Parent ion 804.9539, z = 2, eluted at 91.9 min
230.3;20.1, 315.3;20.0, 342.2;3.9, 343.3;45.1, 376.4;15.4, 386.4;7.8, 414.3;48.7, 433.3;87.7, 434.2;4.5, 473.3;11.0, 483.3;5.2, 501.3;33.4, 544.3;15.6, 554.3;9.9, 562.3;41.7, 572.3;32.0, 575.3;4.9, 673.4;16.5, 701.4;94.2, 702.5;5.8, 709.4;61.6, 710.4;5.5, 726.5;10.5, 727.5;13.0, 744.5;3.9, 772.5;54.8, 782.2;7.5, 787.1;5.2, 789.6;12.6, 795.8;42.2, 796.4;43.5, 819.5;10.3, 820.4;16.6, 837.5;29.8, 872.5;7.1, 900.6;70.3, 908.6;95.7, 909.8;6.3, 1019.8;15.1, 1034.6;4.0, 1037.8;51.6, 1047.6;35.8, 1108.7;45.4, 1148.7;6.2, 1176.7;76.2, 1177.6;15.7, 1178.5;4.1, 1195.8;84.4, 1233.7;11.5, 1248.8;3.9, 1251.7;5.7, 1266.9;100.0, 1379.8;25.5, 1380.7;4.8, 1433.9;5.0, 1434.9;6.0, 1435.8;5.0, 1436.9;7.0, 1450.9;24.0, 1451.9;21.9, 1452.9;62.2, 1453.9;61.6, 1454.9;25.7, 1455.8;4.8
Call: (tmt)-LASAEAQFEGK(tmt)
Match confidence: 99%
Chemical formula: C66[13C]8H119N15[15N]2O22
Cleavages seen: 10 of 10
Protein: Alpha-actinin A (PAPYR_10900, A0ABQ8U4V7)
Residues: 421-431
Organism: Paratrimastix pyriformis
Measured neutral mass: 1607.893 Da
Explained peaks:
315.3	a1
343.3	b1
376.4	y1
386.4	a2
414.3	b2
433.3	y2
434.2	y2 M+1
473.3	a3
483.3	b3-H2O
501.3	b3
544.3	a4 or y3-H2O
554.3	b4-H2O
562.3	y3
572.3	b4
673.4	a5
701.4	b5
702.5	b5 M+1
709.4	y4
710.4	y4 M+1
744.5	a6
772.5	b6
796.4	precursor-H2O²⁺
819.5	y5-H2O
820.4	y5-NH3
837.5	y5
872.5	a7
900.6	b7
908.6	y6
1019.8	a8 or y7-H2O
1037.8	y7
1047.6	b8
1108.7	y8
1148.7	a9
1176.7	b9
1177.6	b9 M+1
1195.8	y9
1233.7	b10
1248.8	y10-H2O
1266.9	y10

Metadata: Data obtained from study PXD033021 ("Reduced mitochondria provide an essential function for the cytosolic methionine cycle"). organism=Paratrimastix pyriformis. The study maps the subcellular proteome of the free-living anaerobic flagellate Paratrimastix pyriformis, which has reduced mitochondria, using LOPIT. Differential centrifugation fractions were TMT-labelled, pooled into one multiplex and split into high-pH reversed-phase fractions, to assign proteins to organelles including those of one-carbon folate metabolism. The sample: material: cells; tmt channels: differential centrifugation subcellular fractions (LOPIT). Digestion protease: trypsin. Acquisition: CID on Orbitrap Fusion. Fragments were measured at unit resolution, so match them within 0.5 m/z.